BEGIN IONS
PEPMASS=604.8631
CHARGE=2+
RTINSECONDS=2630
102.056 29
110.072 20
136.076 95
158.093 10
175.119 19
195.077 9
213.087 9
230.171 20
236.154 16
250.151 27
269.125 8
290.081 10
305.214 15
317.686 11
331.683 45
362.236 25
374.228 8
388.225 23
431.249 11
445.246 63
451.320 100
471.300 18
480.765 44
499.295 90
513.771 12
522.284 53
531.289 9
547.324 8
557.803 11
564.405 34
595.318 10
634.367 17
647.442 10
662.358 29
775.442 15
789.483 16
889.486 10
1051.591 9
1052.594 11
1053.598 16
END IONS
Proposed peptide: (tmtpro)-DLTVTVTR - fairly confident, 90%
PTMs: a TMTpro tag on the N-terminus | Formula: C46[13C]7H94N12[15N]2O17 | Error: +1.6 ppm | Bonds covered: 3 of 7 | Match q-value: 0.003
Interpreted peaks: 158.093: y1-NH3; 175.119: y1; 305.214: intact tag; 634.367: b3; 789.483: y7

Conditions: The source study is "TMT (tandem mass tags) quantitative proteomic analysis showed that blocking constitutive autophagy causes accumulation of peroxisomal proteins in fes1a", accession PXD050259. The origin of the sample is Arabidopsis thaliana. Recorded for this sample: material: seedlings; medium: MS solid medium. Protein cleavage by trypsin. Instrument and fragmentation method: Q Exactive HF, HCD.